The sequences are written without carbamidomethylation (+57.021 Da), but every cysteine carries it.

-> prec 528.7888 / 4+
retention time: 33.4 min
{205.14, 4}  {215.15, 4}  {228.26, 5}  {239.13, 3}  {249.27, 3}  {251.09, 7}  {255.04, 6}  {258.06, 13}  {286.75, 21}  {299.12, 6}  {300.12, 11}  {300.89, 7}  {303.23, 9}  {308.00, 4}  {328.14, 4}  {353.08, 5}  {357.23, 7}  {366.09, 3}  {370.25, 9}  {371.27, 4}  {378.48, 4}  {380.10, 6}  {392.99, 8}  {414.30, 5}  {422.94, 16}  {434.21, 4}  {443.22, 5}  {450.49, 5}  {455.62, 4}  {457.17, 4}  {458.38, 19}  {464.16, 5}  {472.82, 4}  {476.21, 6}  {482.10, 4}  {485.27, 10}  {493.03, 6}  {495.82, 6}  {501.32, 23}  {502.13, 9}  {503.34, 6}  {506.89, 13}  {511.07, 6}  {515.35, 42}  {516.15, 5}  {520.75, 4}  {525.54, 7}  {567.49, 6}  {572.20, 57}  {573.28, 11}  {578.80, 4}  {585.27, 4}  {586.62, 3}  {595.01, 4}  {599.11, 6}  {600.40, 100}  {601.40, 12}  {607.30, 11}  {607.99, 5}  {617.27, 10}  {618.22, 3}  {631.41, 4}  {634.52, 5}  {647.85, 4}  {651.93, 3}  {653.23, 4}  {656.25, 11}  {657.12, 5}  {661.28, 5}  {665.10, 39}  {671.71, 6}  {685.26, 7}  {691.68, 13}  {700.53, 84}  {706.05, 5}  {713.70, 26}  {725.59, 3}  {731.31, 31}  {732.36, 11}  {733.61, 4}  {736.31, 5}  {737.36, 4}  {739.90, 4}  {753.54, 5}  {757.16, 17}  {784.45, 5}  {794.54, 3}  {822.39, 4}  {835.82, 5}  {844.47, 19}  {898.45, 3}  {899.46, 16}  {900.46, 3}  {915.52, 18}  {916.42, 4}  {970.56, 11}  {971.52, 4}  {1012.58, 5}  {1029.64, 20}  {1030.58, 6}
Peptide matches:
#1 VRMNVLADALNAINNAEKR | 99%
PTMs: none; Chemical formula: C88H154N30O28S; Precursor error: -0.4 ppm; Share of listed intensity explained: 61%; Bond coverage: 12 of 18; Order not shown by the fragments: V1-N4, N15-E17, K18-R19
Peak identities:
| m/z | ion |
|---|---|
| 228.26 | a2 |
| 303.23 | y2 |
| 370.25 | b3-NH3 |
| 414.30 | y3-H2O |
| 422.94 | y7^2 |
| 458.38 | y8^2 |
| 501.32 | b4 |
| 502.13 | b4 isotope |
| 515.35 | y9^2 |
| 572.20 | y10^2 |
| 600.40 | b5 |
| 601.40 | b5 isotope |
| 607.30 | y11^2 |
| 617.27 | y5 |
| 618.22 | y5 isotope |
| 665.10 | y12^2 |
| 691.68 | b13^2 or y13-H2O^2 |
| 700.53 | y13^2 |
| 731.31 | y6 |
| 732.36 | y6 isotope |
| 757.16 | y14^2 |
| 784.45 | b7 |
| 844.47 | y7 |
| 899.46 | b8 |
| 900.46 | b8 isotope |
| 915.52 | y8 |
| 916.42 | y8 isotope |
| 970.56 | b9 |
| 971.52 | b9 isotope |
| 1029.64 | y9 |
| 1030.58 | y9 isotope |

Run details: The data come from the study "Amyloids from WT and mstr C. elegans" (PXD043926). This one is from Caenorhabditis elegans. Young adult worms homogenized in NP-40 lysis buffer, Benzonase-treated; insoluble pellet washed, amyloids recovered in water washes and salted out with 200 mM NaCl; trypsin and chymotrypsin digestion; Orbitrap Fusion Lumos LC-MS/MS. Sample details: strain: N2; genotype: wild type; material: whole worms; time: young adult; extract: amyloid enrichment (water-recovered, NaCl-precipitated insoluble fraction). Digestion of the proteins employed trypsin. MS instrument: Orbitrap Fusion Lumos | fragmentation: HCD. Expect fragment mass errors of up to 0.5 m/z.